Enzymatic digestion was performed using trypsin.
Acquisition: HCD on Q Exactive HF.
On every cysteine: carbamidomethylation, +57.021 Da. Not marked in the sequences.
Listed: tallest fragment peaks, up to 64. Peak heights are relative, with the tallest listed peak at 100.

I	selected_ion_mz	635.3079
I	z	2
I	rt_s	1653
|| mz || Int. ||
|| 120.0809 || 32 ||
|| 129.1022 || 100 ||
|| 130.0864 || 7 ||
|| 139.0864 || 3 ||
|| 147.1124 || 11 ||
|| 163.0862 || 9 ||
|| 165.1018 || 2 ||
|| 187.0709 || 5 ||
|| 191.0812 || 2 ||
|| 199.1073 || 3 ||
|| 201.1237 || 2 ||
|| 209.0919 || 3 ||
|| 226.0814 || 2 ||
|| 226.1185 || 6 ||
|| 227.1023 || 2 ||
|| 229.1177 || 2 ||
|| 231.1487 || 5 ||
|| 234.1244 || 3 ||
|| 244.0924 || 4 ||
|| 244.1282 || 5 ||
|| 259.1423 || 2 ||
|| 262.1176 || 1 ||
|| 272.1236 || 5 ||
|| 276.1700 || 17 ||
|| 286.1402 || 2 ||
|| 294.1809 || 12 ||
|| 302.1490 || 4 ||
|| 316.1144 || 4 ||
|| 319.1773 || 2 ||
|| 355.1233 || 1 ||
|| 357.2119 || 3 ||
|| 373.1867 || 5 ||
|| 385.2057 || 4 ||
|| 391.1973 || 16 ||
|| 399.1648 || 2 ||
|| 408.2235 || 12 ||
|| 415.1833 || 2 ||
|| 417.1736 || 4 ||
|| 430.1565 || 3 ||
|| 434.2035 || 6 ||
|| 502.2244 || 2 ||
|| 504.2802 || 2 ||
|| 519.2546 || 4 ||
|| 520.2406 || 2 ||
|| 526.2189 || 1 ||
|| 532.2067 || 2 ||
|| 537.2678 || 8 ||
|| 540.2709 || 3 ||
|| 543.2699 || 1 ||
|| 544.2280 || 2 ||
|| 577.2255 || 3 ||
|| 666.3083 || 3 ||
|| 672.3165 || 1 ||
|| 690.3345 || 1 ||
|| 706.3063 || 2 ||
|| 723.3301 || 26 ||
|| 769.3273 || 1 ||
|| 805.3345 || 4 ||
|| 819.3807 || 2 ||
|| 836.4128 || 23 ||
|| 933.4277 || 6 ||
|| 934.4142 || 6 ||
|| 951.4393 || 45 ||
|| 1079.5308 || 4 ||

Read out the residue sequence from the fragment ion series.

With m/z 635.3079 and charge 2+, the precursor has a neutral mass of 1268.601 Da.

y series (read from the C-terminus; start 19.018, water plus a proton):
y1 147.1124: +128.0946 = K
y2 294.1809: +147.0685 = F
y3 408.2235: +114.0426 = N
y4 537.2678: +129.0443 = E
y5 666.3083: +129.0405 = E
y6 723.3301: +57.0218 = G
y7 836.4128: +113.0827 = L/I
y8 951.4393: +115.0265 = D
y9 1079.5308: +128.0915 = K
What is left from the last y ion to MH+: 190.08 = F with the terminal +43.01

The b-ion series, read from the N-terminus, with a start of 1.007 (one proton):
b1 191.0812: +190.0739 = F with the terminal +43.01
b2 319.1773: +128.0961 = K
b3 434.2035: +115.0262 = D

Peptide match (+43.01)-FKDLGEENFK; calc. mass 1268.604 Da. The steps do not tell L from I, so the letters chosen there are not shown by the ladders.

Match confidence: 90%
Fragment ions:
y(1)-H2O	129.1022
y(8)	951.4393
F immonium	120.0809
y(6)	723.3301
y(7)	836.4128
y(2)-H2O	276.1700
y(3)-NH3	391.1973
y(2)	294.1809
y(3)	408.2235
y(1)	147.1124
a(1)	163.0862
y(4)	537.2678
y(1)-NH3	130.0864
y(8)-NH3	934.4142
y(8)-H2O	933.4277
b(3)	434.2035
int KD	244.1282
int GE	187.0709
b(2)-NH3	302.1490
b(3)-NH3	417.1736
y(4)-H2O	519.2546
y(9)	1079.5308
int EN	244.0924
int GEE	316.1144
int KDL	357.2119
y(5)	666.3083
int NF-CO	234.1244
int GEEN	430.1565
y(9)++	540.2709
int DL-CO	201.1237
y(6)-NH3	706.3063
int DL	229.1177
int DLGE	415.1833
y(7)-NH3	819.3807
b(2)	319.1773
b(1)	191.0812
int DLG	286.1402
y(4)-NH3	520.2406
int EN-H2O	226.0814
int NF	262.1176